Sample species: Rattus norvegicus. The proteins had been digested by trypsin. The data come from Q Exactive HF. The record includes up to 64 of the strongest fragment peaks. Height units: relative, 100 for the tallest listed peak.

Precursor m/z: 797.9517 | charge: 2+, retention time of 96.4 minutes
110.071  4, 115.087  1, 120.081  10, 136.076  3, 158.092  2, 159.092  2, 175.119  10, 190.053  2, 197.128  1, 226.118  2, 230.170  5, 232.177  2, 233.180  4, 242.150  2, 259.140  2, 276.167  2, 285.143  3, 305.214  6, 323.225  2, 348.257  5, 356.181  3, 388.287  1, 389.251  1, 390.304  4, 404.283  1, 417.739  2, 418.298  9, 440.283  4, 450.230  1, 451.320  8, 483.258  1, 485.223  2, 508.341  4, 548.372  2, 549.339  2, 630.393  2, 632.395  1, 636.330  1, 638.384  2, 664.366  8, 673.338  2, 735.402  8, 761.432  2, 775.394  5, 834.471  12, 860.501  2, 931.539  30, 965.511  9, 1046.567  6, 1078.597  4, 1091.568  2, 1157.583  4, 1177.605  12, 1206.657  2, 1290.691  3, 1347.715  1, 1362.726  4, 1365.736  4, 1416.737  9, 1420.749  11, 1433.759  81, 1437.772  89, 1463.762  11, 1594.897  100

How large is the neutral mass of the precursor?
Mass (neutral) 1593.889 Da, computed as (m/z − 1.00728) × 2.

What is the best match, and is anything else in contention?
1) [+304.2071]-LMDAVMLQLTR [99%]

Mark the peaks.
| m/z | ion |
|---|---|
| 1594.897 | prec |
| 931.539 | y8 |
| 1177.605 | y10 |
| 834.471 | b5 |
| 175.119 | y1 |
| 418.298 | b1 |
| 965.511 | b6 |
| 664.366 | b3 |
| 735.402 | b4 |
| 1046.567 | y9 |
| 305.214 | cleaved tag |
| 390.304 | a1 |
| 1078.597 | b7 |
| 761.432 | y6 |
| 860.501 | y7 |
| 549.339 | b2 |
| 630.393 | y5 |
| 1206.657 | b8 |
| 158.092 | y1-NH3 |
| 276.167 | y2 |
| 259.140 | y2-NH3 |
| 389.251 | y3 |

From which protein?
Protein rogdi homolog (Rogdi, Q4V7D2), residues 145 to 155; the same sequence is also encoded elsewhere (other genes: 1).